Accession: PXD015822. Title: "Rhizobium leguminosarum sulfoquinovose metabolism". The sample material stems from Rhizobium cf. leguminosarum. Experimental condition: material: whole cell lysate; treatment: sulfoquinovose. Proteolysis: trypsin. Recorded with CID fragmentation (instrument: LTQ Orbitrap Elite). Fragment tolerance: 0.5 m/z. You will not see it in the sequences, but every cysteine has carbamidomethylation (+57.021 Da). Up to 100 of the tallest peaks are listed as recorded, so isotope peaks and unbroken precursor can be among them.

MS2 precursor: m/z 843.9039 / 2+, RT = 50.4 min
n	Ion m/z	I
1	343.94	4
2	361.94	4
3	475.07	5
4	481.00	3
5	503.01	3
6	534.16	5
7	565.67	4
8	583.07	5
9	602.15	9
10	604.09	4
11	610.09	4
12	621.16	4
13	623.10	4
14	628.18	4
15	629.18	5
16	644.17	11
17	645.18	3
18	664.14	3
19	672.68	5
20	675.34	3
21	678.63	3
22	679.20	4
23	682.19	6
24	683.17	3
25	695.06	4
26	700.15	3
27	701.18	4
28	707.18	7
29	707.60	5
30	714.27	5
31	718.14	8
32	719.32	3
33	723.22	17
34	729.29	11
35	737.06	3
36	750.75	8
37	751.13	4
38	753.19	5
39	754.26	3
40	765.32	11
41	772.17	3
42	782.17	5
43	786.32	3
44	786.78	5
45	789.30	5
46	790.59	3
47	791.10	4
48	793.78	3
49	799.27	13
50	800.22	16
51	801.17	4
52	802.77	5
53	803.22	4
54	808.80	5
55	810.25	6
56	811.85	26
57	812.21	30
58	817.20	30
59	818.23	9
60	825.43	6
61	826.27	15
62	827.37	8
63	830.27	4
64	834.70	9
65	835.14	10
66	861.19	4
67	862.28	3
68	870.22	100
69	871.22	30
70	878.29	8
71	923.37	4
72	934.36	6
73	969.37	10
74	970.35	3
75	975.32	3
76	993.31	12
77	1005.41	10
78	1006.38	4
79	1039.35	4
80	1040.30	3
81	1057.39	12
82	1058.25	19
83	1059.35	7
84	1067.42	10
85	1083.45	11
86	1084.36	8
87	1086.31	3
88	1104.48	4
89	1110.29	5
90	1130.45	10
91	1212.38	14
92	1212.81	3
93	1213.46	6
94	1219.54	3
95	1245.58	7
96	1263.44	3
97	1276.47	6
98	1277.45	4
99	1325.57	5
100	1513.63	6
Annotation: 934.36 = y9, 1005.41 = y10, 1104.48 = y11, 1219.54 = y12, 583.07 = b6, 682.19 = b7, 753.19 = b8, 1039.35 = b11, 664.14 = b7-H2O, 835.14 = precursor-H2O²⁺, 683.17 = b7 iso1, 754.26 = b8 iso1, 1006.38 = y10 iso1, 1040.30 = b11 iso1
Plausible peptides:
* DASHGDVATNAAM(ox)VLAK	0.90
PTMs: oxidation on M13; Calculated monoisotopic mass: 1685.8043 Da; Share of listed intensity explained: 9%; Bond coverage: 5 of 16; Neutral mass: 1685.793 Da